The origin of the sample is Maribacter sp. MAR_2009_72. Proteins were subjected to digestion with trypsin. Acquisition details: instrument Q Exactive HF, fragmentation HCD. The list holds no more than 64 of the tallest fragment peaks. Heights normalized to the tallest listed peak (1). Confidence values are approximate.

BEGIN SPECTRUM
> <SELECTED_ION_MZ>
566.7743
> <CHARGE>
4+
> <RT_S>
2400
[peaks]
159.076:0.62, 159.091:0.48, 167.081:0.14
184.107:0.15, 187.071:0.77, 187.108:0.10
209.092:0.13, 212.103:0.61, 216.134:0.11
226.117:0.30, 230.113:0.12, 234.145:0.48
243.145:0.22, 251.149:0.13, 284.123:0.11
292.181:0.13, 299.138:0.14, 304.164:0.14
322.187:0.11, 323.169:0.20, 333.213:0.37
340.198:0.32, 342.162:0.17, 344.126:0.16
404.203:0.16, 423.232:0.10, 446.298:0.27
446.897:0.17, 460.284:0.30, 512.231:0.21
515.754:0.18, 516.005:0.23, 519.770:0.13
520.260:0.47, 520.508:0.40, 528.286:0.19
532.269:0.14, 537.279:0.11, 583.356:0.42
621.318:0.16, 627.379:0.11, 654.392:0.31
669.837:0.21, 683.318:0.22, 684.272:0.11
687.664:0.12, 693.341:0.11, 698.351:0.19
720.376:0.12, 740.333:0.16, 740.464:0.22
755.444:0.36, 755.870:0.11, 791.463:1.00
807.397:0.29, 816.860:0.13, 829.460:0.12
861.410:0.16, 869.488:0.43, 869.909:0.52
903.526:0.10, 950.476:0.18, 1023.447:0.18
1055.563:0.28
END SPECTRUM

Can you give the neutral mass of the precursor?
A neutral mass of 2263.068 Da follows from (m/z − 1.00728) × 4.

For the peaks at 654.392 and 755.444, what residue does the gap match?
Peak-to-peak difference 101.052; matches threonine (T), residue mass 101.048.

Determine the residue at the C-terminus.
K (lysine).

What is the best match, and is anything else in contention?
ADPNKPMN(deam)GPGEWNTAHIVSK
How sure: 0.98

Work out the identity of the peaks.
159.076 a2, 159.091 imm(W), 184.107 internal PN-CO, 187.071 b2, 187.108 internal VS, 212.103 internal PN, 216.134 y2-H2O, 234.145 y2, 243.145 internal NK, 251.149 internal HI, 284.123 b3, 292.181 y5 2+, 322.187 internal AHI, 333.213 y3, 340.198 internal PNK, 344.126 internal PMN(deam), 423.232 internal TAHI, 446.298 y4, 446.897 y12 3+, 512.231 b10 2+, 519.770 y9-NH3 2+, 520.260 y19 4+, 520.508 y19 4+ isotope, 528.286 y9 2+, 583.356 y5, 621.318 y11 2+, 654.392 y6, 669.837 y12 2+, 683.318 internal PNKPMN(deam), 693.341 y19 3+, 698.351 y13 2+, 755.444 y7, 755.870 y14 2+, 861.410 y16-NH3 2+, 869.488 y8, 869.909 y16 2+, 1023.447 b10, 1055.563 y9